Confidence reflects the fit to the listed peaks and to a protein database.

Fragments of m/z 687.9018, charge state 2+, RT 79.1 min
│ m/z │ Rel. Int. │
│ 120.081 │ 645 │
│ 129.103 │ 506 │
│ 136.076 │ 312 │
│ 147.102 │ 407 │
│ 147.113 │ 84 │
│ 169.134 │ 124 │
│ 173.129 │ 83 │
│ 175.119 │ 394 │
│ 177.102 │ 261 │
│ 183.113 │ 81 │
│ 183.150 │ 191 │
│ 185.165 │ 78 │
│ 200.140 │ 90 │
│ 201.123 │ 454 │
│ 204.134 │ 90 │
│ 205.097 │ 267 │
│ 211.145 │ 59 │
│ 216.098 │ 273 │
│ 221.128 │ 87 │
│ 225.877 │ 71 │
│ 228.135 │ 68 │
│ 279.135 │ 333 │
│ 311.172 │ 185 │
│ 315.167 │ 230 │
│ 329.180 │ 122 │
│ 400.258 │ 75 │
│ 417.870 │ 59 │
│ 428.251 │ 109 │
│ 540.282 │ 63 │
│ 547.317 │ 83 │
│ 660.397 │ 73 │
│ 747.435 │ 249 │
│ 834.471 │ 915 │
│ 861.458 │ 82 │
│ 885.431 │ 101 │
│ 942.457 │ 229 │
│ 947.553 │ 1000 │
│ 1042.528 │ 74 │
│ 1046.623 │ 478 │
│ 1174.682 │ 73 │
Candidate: ISQVISSLTASLR, probability 0.99
Mods: none; Calculated mass: 1373.7878 Da; Error: +0.9 ppm; Share of listed intensity explained: 55%; Bonds covered: 8 of 12; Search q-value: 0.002; Observed mass: 1373.789 Da; Peptide ends: one end was not made by the enzyme; Order not fixed by the main ion series: I1-S2, T9-L12
Ions assigned: 173.129 a2; 175.119 y1; 183.113 b2-18; 200.140 internal-QV-28; 201.123 b2; 216.098 internal-SQ; 228.135 internal-QV; 311.172 b3-18; 315.167 internal-SQV; 329.180 b3; 400.258 a4; 428.251 b4; 547.317 y5; 660.397 y6; 747.435 y7; 834.471 y8; 947.553 y9; 1046.623 y10; 1174.682 y11

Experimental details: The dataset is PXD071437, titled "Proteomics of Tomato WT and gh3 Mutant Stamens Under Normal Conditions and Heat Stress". This sample is of Solanum lycopersicum origin. Sample details: strain: Micro-Tom; material: stamens from 10 mm floral buds. The sample was digested using trypsin. The measurements were made on Q Exactive.